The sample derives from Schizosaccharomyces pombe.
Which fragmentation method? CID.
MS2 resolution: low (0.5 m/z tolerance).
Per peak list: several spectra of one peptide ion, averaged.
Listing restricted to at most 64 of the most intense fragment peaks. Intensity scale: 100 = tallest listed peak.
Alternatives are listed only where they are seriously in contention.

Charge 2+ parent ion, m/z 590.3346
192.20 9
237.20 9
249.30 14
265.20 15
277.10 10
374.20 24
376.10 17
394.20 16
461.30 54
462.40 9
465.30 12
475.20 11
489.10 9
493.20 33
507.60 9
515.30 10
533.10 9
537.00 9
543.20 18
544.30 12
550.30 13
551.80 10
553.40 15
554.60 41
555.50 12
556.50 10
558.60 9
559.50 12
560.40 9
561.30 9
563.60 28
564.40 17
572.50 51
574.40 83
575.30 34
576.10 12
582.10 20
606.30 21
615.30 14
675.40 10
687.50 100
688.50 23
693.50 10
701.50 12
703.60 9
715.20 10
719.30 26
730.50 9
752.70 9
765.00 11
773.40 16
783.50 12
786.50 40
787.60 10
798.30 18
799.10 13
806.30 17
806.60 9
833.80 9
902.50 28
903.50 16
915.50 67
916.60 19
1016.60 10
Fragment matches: 374.20 [y3] | 461.30 [y4] | 574.40 [y5] | 687.50 [y6] | 786.50 [y7] | 915.50 [y8] | 1016.60 [y9] | 265.20 [b2] | 394.20 [b3] | 493.20 [b4] | 606.30 [b5] | 719.30 [b6] | 376.10 [b3-H2O] | 475.20 [b4-H2O] | 902.50 [b8-H2O] | 237.20 [a2] | 465.30 [a4] | 462.40 [y4 iso1] | 575.30 [y5 iso1] | 688.50 [y6 iso1] | 787.60 [y7 iso1] | 903.50 [b8-H2O iso1] | 916.60 [y8 iso1]
Possible identities:
- YTEVIISNLK [99%]
Mods: none; Elemental formula: C54H90N12O17; Bond coverage: 7 of 9; Order taken from the database: N8-K10